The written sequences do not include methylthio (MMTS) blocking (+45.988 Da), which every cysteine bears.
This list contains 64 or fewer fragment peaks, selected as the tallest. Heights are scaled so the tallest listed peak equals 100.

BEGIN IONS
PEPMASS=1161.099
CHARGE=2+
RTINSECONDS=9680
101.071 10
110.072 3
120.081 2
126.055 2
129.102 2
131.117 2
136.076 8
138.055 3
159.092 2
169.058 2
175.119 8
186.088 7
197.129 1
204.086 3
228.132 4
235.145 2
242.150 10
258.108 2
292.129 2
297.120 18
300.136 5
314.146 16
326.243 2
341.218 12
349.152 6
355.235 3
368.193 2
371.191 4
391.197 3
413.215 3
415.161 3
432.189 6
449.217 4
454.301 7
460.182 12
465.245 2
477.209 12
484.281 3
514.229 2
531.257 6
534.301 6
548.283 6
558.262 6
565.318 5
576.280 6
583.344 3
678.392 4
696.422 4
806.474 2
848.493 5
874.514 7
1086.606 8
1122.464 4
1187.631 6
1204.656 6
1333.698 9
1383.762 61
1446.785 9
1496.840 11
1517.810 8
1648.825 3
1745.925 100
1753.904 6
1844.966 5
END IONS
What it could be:
* QGQYVPMAIEEQVAVIYAGVR	99%
Molecular formula: C104H165N27O31S | Intensity explained: 59% | Bonds covered: 12 of 20 | Measured neutral mass: 2320.183 Da | Residues whose order the peaks leave open: Q1-G2, P6-M7, E11-V13, A14-V15, Y17-V20
Assigned peaks: 101.071 a1; 136.076 Imm-Y; 169.058 b2-NH3; 175.119 y1; 186.088 b2; 197.129 internal VP; 228.132 internal QV; 258.108 internal EQ; 292.129 internal QY; 297.120 b3-NH3; 300.136 internal PMA; 314.146 b3; 349.152 internal GQY; 391.197 internal QYV; 449.217 a4; 460.182 b4-NH3; 477.209 b4; 548.283 y5-NH3; 558.262 b5-H2O; 565.318 y5; 576.280 b5; 678.392 y6; 848.493 y8; 1187.631 y11-NH3; 1204.656 y11; 1333.698 y12; 1446.785 y13; 1517.810 y14; 1745.925 y16; 1844.966 y17

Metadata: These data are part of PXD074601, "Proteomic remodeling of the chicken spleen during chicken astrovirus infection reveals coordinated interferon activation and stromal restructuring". The sample analysed here came from Gallus gallus. Experimental condition: strain: specific-pathogen-free White Leghorn; material: spleen; time: 4 days post-infection. The protease here was trypsin. Which instrument? Q Exactive.